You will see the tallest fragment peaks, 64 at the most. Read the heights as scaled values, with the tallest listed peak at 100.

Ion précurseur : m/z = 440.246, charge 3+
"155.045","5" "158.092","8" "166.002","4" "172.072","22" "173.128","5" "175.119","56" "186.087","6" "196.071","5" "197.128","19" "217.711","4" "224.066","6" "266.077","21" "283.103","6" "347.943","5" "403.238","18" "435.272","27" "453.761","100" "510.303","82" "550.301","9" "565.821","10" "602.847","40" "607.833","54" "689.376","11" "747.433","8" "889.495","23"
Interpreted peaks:
y7^2	453.761
y8^2	510.303
y1	175.119
y10^2	602.847
y3	435.272
y7-NH3	889.495
b2	172.072
y6^2	403.238
y5-NH3	689.376
y9-NH3^2	565.821
y4	550.301
y1-NH3	158.092
b3-NH3	283.103
int. GQ	186.087
b2-NH3	155.045
Matches:
  NGQITVRDFIR | 0.85
  NGQLTVRDFIR | 0.15
Matched intensity: 76%; Backbone bonds with an ion: 8 of 10; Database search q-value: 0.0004; Measured neutral mass: 1317.716 Da; Residues the ladder does not order: V6-R7, F9-I10

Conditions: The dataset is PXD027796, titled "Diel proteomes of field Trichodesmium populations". Sample details: organism: Trichodesmium; material: colonies of mixed morphology; setting: open ocean surface, subtropical Atlantic; extract: SDS protein extract, tryptic digest. Digestion protease: trypsin. What were the spectra measured on? Q Exactive HF.